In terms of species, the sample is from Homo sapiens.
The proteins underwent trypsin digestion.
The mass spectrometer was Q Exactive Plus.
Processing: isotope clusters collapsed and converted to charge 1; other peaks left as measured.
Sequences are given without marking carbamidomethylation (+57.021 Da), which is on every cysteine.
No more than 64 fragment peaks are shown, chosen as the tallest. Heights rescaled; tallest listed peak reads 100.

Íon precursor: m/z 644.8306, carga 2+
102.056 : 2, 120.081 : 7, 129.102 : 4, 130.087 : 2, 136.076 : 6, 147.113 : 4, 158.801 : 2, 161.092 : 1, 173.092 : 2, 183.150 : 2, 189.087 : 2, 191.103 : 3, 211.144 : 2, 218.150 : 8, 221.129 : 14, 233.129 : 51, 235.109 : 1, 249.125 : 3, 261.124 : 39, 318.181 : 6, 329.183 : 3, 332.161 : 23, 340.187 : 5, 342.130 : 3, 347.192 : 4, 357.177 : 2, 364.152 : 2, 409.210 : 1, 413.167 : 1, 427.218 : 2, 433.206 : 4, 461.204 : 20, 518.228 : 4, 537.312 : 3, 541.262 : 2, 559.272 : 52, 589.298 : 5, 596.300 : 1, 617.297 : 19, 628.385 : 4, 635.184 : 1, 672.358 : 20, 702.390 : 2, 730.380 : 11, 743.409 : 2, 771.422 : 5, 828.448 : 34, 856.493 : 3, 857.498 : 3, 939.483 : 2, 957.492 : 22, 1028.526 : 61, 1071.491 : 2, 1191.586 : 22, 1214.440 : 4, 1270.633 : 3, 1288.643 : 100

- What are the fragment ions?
  147.113 (y1) | 218.150 (y2) | 347.192 (y3) | 559.272 (y5) | 672.358 (y6) | 771.422 (y7) | 828.448 (y8) | 957.492 (y9) | 1028.526 (y10) | 1191.586 (y11) | 596.300 (y11++) | 261.124 (b2) | 332.161 (b3) | 461.204 (b4) | 518.228 (b5) | 617.297 (b6) | 730.380 (b7) | 129.102 (y1-H2O) | 130.087 (y1-NH3) | 329.183 (y3-H2O) | 541.262 (y5-H2O) | 939.483 (y9-H2O) | 233.129 (a2) | 433.206 (a4) | 589.298 (a6) | 1288.643 (parent) | 183.150 (IP-CO internal) | 211.144 (IP internal) | 235.109 (YA internal) | 342.130 (PDE internal) | 357.177 (AEGV internal) | 364.152 (YAE internal) | 413.167 (PDEA internal) | 102.056 (imm E) | 136.076 (imm Y)

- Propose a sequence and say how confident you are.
  PYAEGVIPDEAK
Est. probability: 90%

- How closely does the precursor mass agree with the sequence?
  theoretical_mz=644.8246; error=+9.3 ppm.